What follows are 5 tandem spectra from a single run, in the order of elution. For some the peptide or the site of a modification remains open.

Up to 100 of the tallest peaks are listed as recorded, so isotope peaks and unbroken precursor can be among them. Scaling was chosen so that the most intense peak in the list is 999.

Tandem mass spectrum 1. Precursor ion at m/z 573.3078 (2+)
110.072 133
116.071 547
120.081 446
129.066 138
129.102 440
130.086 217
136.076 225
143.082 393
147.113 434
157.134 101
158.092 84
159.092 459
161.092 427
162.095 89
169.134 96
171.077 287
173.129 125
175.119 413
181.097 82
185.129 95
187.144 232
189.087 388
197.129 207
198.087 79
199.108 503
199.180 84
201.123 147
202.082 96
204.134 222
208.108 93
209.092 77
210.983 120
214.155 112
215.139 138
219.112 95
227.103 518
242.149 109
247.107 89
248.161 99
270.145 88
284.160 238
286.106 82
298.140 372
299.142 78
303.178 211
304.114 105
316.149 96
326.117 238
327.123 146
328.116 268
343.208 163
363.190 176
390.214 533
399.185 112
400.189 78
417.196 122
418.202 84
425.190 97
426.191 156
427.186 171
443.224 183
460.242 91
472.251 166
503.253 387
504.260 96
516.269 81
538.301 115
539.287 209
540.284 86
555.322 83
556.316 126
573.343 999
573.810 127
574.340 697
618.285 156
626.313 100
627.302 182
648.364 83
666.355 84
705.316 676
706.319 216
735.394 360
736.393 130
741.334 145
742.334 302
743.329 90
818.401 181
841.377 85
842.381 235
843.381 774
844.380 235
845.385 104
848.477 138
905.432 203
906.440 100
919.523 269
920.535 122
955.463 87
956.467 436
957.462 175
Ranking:
1. (+26.02)-EAALSTALSEK - highly likely
Mass error: +3.0 ppm
Intensity explained: 18%
Precursor neutral mass: 1144.601 Da
Stretches of unproven order: E1-A2, T6-L8, S9-E10
Assigned peaks: 129.10 -> y1-H2O | 130.09 -> y1-NH3 | 147.11 -> y1 | 199.11 -> a2 | 209.09 -> b2-H2O | 227.10 -> b2 | 270.15 -> a3 | 298.14 -> b3 | 299.14 -> b3 M+1 | 363.19 -> y3 | 648.36 -> y6 | 735.39 -> y7 | 736.39 -> y7 M+1 | 848.48 -> y8 | 919.52 -> y9

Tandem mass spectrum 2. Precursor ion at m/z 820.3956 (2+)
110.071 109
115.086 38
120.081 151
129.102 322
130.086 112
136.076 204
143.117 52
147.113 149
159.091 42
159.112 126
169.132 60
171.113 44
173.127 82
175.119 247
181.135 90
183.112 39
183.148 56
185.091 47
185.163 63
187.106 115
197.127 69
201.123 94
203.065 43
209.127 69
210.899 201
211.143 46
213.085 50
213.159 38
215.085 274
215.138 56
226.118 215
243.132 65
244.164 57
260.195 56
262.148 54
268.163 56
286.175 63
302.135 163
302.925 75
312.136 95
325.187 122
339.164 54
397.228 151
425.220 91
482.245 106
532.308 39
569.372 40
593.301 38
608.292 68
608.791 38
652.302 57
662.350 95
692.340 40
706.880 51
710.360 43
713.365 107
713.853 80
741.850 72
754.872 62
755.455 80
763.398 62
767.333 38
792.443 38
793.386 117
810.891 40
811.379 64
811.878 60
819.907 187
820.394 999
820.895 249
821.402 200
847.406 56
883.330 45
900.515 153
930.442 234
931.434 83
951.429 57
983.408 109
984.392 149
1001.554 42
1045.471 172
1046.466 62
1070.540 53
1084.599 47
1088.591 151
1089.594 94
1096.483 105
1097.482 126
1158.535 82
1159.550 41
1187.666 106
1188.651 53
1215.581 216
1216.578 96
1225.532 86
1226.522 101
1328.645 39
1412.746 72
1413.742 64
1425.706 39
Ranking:
1. (+26.02)-MGPLGLDHMASSIER - about even
Precursor neutral mass: 1638.777 Da
Assigned peaks: 110.07 -> imm H | 175.12 -> y1 | 215.09 -> b2 | 268.16 -> internal-GPL | 312.14 -> b3 | 325.19 -> internal-GPLG | 397.23 -> a4 | 425.22 -> b4 | 482.25 -> b5 | 608.29 -> y11²⁺ | 608.79 -> y11²⁺ M+1 | 662.35 -> y6 | 692.34 -> b7-H2O | 710.36 -> b7 | 713.37 -> y13²⁺ | 793.39 -> y7 | 811.38 -> precursor-H2O²⁺ | 811.88 -> precursor-H2O²⁺ M+1 | 820.39 -> precursor²⁺ | 820.90 -> precursor²⁺ M+1 | 821.40 -> precursor²⁺ M+2 | 847.41 -> b8 | 930.44 -> y8 | 1045.47 -> y9 | 1046.47 -> y9 M+1 | 1158.54 -> y10 | 1215.58 -> y11 | 1216.58 -> y11 M+1 | 1328.65 -> y12 | 1425.71 -> y13

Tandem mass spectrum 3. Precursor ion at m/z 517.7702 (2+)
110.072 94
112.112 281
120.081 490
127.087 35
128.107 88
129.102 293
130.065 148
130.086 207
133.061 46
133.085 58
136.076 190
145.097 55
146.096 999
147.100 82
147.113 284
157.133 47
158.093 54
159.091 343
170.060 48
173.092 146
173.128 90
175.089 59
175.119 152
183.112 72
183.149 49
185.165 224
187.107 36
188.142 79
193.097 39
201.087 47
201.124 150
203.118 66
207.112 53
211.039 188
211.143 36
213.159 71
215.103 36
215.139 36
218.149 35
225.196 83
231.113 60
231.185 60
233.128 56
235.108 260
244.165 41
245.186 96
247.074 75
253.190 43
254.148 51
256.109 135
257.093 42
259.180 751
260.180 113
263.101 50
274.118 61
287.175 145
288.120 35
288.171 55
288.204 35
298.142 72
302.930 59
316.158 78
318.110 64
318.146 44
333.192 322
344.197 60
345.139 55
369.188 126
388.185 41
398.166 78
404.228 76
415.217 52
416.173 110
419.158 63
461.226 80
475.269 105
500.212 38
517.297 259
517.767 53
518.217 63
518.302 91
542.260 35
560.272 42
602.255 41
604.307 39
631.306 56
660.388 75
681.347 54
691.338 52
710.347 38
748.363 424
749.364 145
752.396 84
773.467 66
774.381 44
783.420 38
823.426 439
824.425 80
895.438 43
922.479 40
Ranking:
1. (+26.02)-IFGSEAAWK - highly likely
Mass error: +2.5 ppm
Intensity explained: 37%
Precursor neutral mass: 1033.526 Da
Stretches of unproven order: none
Assigned peaks: 112.11 -> a1 | 120.08 -> imm F | 129.10 -> y1-H2O | 130.09 -> y1-NH3 | 147.11 -> y1 | 159.09 -> imm W | 259.18 -> a2 | 287.18 -> b2 | 288.12 -> internal-SEA | 333.19 -> y2 | 344.20 -> b3 | 345.14 -> internal-GSEA | 404.23 -> y3 | 475.27 -> y4 | 517.77 -> precursor²⁺ | 542.26 -> b5-H2O | 560.27 -> b5 | 604.31 -> y5 | 631.31 -> b6 | 691.34 -> y6 | 748.36 -> y7 | 749.36 -> y7 M+1 | 895.44 -> y8

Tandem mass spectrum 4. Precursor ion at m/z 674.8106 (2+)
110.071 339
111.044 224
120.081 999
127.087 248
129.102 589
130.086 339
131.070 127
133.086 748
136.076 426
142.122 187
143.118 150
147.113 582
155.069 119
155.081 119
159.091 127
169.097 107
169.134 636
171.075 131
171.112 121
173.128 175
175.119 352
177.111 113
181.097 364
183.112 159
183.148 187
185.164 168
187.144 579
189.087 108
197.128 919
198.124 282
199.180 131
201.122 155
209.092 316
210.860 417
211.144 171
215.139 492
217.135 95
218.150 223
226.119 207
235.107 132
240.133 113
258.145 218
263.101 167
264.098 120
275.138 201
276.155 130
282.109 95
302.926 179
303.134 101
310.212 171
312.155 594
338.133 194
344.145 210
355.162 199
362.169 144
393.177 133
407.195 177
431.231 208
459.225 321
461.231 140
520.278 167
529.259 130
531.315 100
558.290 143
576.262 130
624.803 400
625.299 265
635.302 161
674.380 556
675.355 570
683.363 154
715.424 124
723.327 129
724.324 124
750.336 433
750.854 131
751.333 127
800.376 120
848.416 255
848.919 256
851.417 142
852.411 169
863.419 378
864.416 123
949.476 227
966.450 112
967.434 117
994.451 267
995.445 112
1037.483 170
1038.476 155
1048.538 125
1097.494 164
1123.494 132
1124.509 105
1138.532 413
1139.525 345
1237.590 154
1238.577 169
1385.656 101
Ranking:
1. (+26.02)-QAEMLDDLMEK - highly likely
Mass error: +1.2 ppm
Intensity explained: 23%
Precursor neutral mass: 1347.607 Da
Stretches of unproven order: none
Assigned peaks: 127.09 -> a1 | 129.10 -> y1-H2O | 130.09 -> y1-NH3 | 147.11 -> y1 | 155.08 -> b1 | 198.12 -> a2 | 209.09 -> b2-NH3 | 226.12 -> b2 | 258.15 -> y2-H2O | 276.16 -> y2 | 338.13 -> b3-NH3 | 344.15 -> internal-LDD | 355.16 -> b3 | 407.20 -> y3 | 520.28 -> y4 | 635.30 -> y5 | 750.34 -> y6 | 751.33 -> y6 M+1 | 863.42 -> y7 | 864.42 -> y7 M+1 | 994.45 -> y8 | 1123.49 -> y9

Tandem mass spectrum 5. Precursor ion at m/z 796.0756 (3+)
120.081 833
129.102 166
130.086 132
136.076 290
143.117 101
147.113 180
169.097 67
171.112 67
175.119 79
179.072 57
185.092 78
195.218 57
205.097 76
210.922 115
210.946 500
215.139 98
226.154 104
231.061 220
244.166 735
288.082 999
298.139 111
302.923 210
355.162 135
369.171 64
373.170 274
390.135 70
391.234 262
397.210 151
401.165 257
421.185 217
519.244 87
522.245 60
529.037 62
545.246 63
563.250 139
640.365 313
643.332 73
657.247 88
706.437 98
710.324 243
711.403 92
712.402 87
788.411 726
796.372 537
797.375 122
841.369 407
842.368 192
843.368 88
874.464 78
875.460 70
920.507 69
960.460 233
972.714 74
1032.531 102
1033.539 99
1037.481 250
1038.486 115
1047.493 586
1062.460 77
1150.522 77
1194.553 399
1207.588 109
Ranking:
1. (+26.02)-LNDGHFMPVLGFGTYAPAEVPK - highly likely
Mass error: +9.3 ppm
Intensity explained: 43%
Precursor neutral mass: 2385.205 Da
Stretches of unproven order: L1-D3, G4-H5, P8-V9, L10-G11, G13-T14, P17-V20
Assigned peaks: 120.08 -> imm F | 129.10 -> y1-H2O | 130.09 -> y1-NH3 | 136.08 -> imm Y | 147.11 -> y1 | 226.15 -> a2 | 244.17 -> y2 | 298.14 -> internal-PAE | 369.17 -> b3 | 397.21 -> internal-PAEV | 421.19 -> b7²⁺ | 519.24 -> b9²⁺ | 545.25 -> b5-H2O | 563.25 -> b5 | 640.37 -> y6 | 710.32 -> b6 | 711.40 -> y7 | 841.37 -> b7 | 842.37 -> b7 M+1 | 843.37 -> b7 M+2 | 874.46 -> y8 | 875.46 -> y8 M+1 | 1032.53 -> y10 | 1033.54 -> y10 M+1 | 1037.48 -> b9 | 1038.49 -> b9 M+1 | 1207.59 -> b11

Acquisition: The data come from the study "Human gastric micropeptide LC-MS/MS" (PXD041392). The origin of the sample is Homo sapiens. Sample conditions: extract: 3-10 kDa ultrafiltration fraction. Digestion was done with trypsin. The measurements used Orbitrap Fusion Lumos as the mass spectrometer and HCD for fragmentation.